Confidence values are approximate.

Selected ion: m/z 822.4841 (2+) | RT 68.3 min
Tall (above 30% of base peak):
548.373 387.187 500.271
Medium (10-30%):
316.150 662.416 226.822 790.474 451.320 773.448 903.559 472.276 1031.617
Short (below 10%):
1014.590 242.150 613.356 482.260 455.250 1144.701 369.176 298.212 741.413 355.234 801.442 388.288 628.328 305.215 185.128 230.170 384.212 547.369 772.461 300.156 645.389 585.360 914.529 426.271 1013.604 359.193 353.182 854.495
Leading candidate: SDIALIQIQNPK(+304.21)
Est. probability: 99%
Modifications: a TMTpro tag on K12 | Elemental formula: C67[13C]7H127N17[15N]2O22 | Calculated mass: 1642.9579 Da | Precursor mass error: -2.6 ppm | Cleavages seen: 9 of 11 | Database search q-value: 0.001
Interpreted peaks:
y1: 451.320
y2: 548.373
y3: 662.416
y4: 790.474
y5: 903.559
y6: 1031.617
y7: 1144.701
b3: 316.150
b4: 387.187
b5: 500.271
b6: 613.356
b7: 741.413
b8: 854.495
y3-NH3: 645.389
y4-H2O: 772.461
y4-NH3: 773.448
y6-NH3: 1014.590
b4-H2O: 369.176
b5-H2O: 482.260
a4: 359.193
a5: 472.276
a6: 585.360
internal-IA: 185.128
internal-IQ: 242.150
internal-IAL: 298.212
internal-DIA: 300.156
internal-LIQ: 355.234
internal-ALIQ: 426.271
whole tag: 305.215

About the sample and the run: The peptides come from proteins digested with trypsin. Data acquired on Orbitrap Fusion Lumos.